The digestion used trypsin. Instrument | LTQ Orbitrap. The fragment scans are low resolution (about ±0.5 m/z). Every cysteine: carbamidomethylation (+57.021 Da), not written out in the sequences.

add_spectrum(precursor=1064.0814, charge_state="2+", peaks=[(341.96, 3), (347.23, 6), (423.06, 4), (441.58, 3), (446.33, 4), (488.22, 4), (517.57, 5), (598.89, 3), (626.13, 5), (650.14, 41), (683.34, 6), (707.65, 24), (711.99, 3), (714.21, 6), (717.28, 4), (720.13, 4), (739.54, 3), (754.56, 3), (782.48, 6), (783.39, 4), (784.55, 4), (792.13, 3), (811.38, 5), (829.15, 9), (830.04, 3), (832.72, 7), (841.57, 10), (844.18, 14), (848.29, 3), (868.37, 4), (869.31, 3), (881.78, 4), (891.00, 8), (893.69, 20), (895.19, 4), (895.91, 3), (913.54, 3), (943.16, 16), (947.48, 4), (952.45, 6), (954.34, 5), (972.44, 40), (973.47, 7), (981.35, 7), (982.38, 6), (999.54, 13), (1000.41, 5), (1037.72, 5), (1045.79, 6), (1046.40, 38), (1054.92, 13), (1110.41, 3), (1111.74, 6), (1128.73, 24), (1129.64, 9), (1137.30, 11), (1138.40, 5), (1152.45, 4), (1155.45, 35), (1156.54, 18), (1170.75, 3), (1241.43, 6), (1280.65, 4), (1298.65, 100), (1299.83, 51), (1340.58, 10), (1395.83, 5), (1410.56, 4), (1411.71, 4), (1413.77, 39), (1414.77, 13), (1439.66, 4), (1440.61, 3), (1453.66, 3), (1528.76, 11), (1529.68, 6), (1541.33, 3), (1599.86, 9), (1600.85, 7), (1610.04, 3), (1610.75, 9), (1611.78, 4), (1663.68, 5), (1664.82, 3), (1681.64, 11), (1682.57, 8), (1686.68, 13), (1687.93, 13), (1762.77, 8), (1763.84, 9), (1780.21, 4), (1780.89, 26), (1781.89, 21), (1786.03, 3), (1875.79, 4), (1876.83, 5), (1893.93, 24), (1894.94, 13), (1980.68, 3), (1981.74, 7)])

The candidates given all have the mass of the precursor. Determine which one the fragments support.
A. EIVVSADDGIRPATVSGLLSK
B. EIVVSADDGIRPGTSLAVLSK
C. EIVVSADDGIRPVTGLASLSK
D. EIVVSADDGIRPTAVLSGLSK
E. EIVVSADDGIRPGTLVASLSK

Best fit: B
b and y ions matched to peaks: 29 for A, 34 for B, 27 for C, 27 for D and 29 for E.

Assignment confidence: 0.99
What each peak is:
ion	m/z
y3+	347.23
y4+	446.33
y7+	717.28
y10+	972.44
y11+	1128.73
y13+	1298.65
y13++	650.14
y14+	1413.77
y14++	707.65
y15+	1528.76
y16+	1599.86
y17+	1686.68
y17++	844.18
y18+	1786.03
y18++	893.69
y19++	943.16
b3+	341.96
b7+	714.21
b8+	829.15
b11+	1155.45
b14+	1410.56
b16+	1610.75
b17+	1681.64
b17++	841.57
b18+	1780.89
b19+	1893.93
y10-H2O+	954.34
y13-H2O+	1280.65
y14-H2O+	1395.83
b4-H2O+	423.06
b8-H2O+	811.38
b9-H2O+	868.37
b10-H2O+	981.35
b11-H2O+	1137.30
b17-H2O+	1663.68
b18-H2O+	1762.77
b18-NH3+	1763.84
b19-H2O+	1875.79
b19-NH3+	1876.83
b10+ or y20++	999.54
prec-H2O++	1054.92
b8+ 13C	830.04
y10+ 13C	973.47
y11+ 13C	1129.64
b11+ 13C	1156.54
y13+ 13C	1299.83
b14+ 13C	1411.71
y14+ 13C	1414.77
y15+ 13C	1529.68
y16+ 13C	1600.85
b16+ 13C	1611.78
b17+ 13C	1682.57
b18+ 13C	1781.89
b19+ 13C	1894.94